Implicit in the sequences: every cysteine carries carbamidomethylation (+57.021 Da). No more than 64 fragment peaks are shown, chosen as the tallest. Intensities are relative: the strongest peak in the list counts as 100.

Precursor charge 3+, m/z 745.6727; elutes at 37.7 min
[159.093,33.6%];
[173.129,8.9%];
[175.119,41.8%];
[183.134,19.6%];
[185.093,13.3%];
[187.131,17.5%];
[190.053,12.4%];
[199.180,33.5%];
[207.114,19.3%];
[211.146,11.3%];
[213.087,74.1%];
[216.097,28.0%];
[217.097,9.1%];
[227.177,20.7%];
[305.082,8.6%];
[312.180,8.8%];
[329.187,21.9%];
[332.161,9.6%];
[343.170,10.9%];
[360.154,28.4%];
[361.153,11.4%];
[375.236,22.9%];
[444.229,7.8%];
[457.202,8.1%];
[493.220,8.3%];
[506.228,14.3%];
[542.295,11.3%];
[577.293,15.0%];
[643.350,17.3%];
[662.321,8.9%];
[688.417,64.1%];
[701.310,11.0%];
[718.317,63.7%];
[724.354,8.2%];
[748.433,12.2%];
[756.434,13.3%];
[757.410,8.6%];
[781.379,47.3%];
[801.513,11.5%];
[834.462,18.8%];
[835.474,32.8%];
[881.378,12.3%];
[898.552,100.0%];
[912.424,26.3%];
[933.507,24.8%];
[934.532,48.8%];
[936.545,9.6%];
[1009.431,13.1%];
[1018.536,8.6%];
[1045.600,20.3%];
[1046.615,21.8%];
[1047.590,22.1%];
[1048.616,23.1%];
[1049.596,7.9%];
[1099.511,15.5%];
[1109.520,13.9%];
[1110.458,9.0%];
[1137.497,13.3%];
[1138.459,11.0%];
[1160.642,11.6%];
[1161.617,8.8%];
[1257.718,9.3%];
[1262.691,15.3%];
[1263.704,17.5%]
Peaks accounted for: 159.093 -> Imm-W; 175.119 -> y1; 343.170 -> b3; 375.236 -> y3; 506.228 -> b4; 577.293 -> y5; 718.317 -> b6; 724.354 -> y6; 781.379 -> y7; 881.378 -> b7; 912.424 -> y8; 1009.431 -> b8; 1137.497 -> b9
Leading candidate: RGEYPDYQQWMGFSDSIR
How sure: 0.99
Runners-up: none found
Chemical formula: C99H139N27O31S; Monoisotopic mass: 2233.9851 Da; Precursor mass error: +5.0 ppm; Cleavages seen: 12 of 17; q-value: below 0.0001; Neutral mass: 2233.996 Da; Residues whose order the peaks leave open: R1-E3, P5-D6, S14-D15, S16-I17
Likely interfering peptide: SFPDFPIPGVLFR, 2+, precursor 746.40. Ions: 332.161 -> b3; 688.417 -> y6; 898.552 -> y8; 1160.642 -> y10

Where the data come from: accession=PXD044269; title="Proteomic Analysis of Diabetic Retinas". The sample analysed here came from Mus musculus. Recorded for this sample: strain: C57BL/6J; material: retina; extract: global proteome (no glycan enrichment). Digestion of the proteins employed trypsin. For these measurements the instrument was LTQ Orbitrap Velos.